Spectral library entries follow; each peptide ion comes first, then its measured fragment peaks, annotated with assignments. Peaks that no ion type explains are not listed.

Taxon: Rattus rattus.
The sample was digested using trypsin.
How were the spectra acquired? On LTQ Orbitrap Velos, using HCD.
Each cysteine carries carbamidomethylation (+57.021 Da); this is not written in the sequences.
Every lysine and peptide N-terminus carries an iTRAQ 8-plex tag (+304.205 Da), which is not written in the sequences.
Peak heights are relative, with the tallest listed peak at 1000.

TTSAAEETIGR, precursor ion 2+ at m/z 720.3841
102.055 ... 258 = imm. E
112.087 ... 330 = imm. R-NH3
158.092 ... 527 = y1-NH3
175.119 ... 1000 = y1
212.103 ... 62 = internal-SAA-H2O
215.113 ... 476 = y2-NH3
230.113 ... 202 = internal-SAA
232.140 ... 303 = y2
242.113 ... 288 = internal-TSA-H2O
254.114 ... 147 = internal-AAE-H2O
260.124 ... 106 = internal-TSA
272.124 ... 332 = internal-AAE
305.208 ... 62 = tag ion
328.198 ... 125 = y3-NH3
330.128 ... 174 = internal-AEE
331.160 ... 116 = internal-TSAA
342.129 ... 322 = internal-EET-H2O
345.223 ... 158 = y3
359.154 ... 85 = internal-SAAE
360.140 ... 88 = internal-EET
406.256 ... 110 = b1
431.177 ... 68 = internal-AEET
446.271 ... 362 = y4
489.294 ... 78 = b2-H2O
557.305 ... 65 = y5-H2O
575.316 ... 172 = y5
576.323 ... 226 = b3-H2O
594.336 ... 115 = b3
647.364 ... 86 = b4-H2O
665.371 ... 148 = b4
736.408 ... 108 = b5
Est. probability: 99%

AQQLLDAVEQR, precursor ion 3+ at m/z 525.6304
101.071 ... 342 = imm. Q
112.087 ... 38 = imm. R-NH3
143.117 ... 56 = internal-AV-CO
157.108 ... 21 = y1-H2O
158.093 ... 134 = y1-NH3
159.077 ... 39 = internal-DA-CO
171.113 ... 41 = internal-AV
175.119 ... 330 = y1
187.072 ... 98 = internal-DA
199.180 ... 44 = internal-LL-CO
201.124 ... 46 = internal-LD-CO
227.175 ... 17 = internal-LL
229.118 ... 143 = internal-LD
240.098 ... 187 = internal-EQ-H2O
257.125 ... 26 = internal-QQ
258.109 ... 48 = internal-EQ
285.168 ... 35 = y2-H2O
286.154 ... 154 = y2-NH3
300.156 ... 95 = internal-LDA
303.178 ... 472 = y2
304.187 ... 25 = y2 M+1
305.211 ... 130 = tag ion
342.202 ... 40 = internal-LLD
348.254 ... 68 = a1
376.247 ... 1000 = b1
399.222 ... 20 = internal-LDAV
414.217 ... 28 = y3-H2O
415.196 ... 50 = y3-NH3
432.221 ... 130 = y3
476.313 ... 100 = a2
504.306 ... 633 = b2
531.289 ... 153 = y4
585.297 ... 22 = y5-NH3
602.326 ... 502 = y5
604.369 ... 118 = a3
615.337 ... 53 = b3-NH3
632.365 ... 701 = b3
717.355 ... 435 = y6
728.417 ... 20 = b4-NH3
745.448 ... 88 = b4
813.412 ... 23 = y7-NH3
830.439 ... 188 = y7
943.518 ... 49 = y8
973.550 ... 29 = b6
Est. probability: 99%

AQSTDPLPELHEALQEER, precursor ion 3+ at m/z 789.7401
101.071 ... 69 = imm. Q
110.071 ... 534 = imm. H
112.087 ... 34 = imm. R-NH3
158.092 ... 75 = y1-NH3
175.119 ... 346 = y1
183.149 ... 177 = internal-PL-CO
185.092 ... 38 = internal-DP-CO
199.108 ... 230 = internal-PE-CO
211.144 ... 68 = internal-PL
213.086 ... 27 = internal-DP
217.082 ... 30 = internal-TD
223.155 ... 67 = internal-LH-CO
227.102 ... 447 = internal-PE
239.114 ... 78 = internal-HE-CO
242.151 ... 33 = internal-LQ
249.098 ... 49 = internal-HE-H2O
251.150 ... 126 = internal-LH
258.110 ... 29 = internal-QE
267.108 ... 171 = internal-HE
286.103 ... 62 = internal-STD-H2O
287.134 ... 49 = y2-NH3
304.112 ... 32 = internal-STD
304.161 ... 316 = y2
305.210 ... 85 = tag ion
313.188 ... 27 = internal-ALQ
320.136 ... 84 = internal-HEA-H2O
338.145 ... 67 = internal-HEA
340.186 ... 128 = internal-LPE
348.253 ... 38 = a1
362.182 ... 27 = internal-ELH-H2O
376.247 ... 660 = b1
380.192 ... 96 = internal-ELH
433.205 ... 53 = y3
451.230 ... 81 = internal-LHEA
476.309 ... 73 = a2
477.245 ... 59 = internal-PELH
504.305 ... 479 = b2
506.247 ... 100 = y8²⁺
544.236 ... 30 = y4-NH3
561.264 ... 71 = y4
563.340 ... 40 = a3
573.328 ... 76 = b3-H2O
591.337 ... 134 = b3
606.289 ... 59 = internal-PELHE
674.347 ... 133 = y5
677.325 ... 70 = internal-PELHEA
692.384 ... 66 = b4
745.384 ... 478 = y6
807.411 ... 1000 = b5
856.415 ... 68 = y7-H2O
874.426 ... 453 = y7
904.467 ... 44 = b6
989.553 ... 60 = a7
1011.485 ... 281 = y8
1017.547 ... 133 = b7
1124.572 ... 93 = y9
1253.616 ... 29 = y10
1350.658 ... 135 = y11
Est. probability: 99%